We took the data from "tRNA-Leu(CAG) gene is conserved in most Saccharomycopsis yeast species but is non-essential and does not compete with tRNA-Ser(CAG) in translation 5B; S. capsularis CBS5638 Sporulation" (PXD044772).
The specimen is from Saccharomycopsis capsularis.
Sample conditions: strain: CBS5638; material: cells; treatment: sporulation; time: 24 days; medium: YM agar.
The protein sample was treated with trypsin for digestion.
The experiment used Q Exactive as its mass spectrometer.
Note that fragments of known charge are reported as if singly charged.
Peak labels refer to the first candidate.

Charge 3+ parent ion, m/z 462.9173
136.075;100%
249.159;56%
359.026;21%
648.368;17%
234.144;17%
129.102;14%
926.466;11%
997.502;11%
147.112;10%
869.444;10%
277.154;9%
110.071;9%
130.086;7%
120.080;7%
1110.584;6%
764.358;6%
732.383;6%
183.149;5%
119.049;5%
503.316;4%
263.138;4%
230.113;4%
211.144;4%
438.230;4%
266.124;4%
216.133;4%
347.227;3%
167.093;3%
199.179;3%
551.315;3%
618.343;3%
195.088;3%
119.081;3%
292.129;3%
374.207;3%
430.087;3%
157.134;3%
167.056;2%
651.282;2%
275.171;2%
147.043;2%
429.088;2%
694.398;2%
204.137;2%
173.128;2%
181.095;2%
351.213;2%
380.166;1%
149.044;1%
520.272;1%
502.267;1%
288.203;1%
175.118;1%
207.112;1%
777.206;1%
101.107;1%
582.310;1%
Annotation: imm(Y) (136.075); a2 (249.159); y2 (234.144); y1-H2O (129.102); y1 (147.112); b2 (277.154); imm(H) (110.071); y1-NH3 (130.086); y11 (1110.584); y5 (503.316); internal HQ (266.124); y2-H2O (216.133); y3 (347.227); internal GH-CO (167.093); y6 (618.343); internal GH (195.088); imm(K) (101.107)
Putative peptide: YIVAGHQDGVISK
Probability correct: 0.99
Modifications: none | Calculated mass: 1385.7303 Da | Mass error: -0.2 ppm | Explained intensity: 61% | Bond coverage: 6 of 12 | From protein: Eukaryotic translation initiation factor 3 subunit I (TIF34, A0AAV5QF66) | Location: 163-175 | Observed mass: 1385.730 Da | Stretches of unproven order: Y1-I2, V3-Q7, G9-V10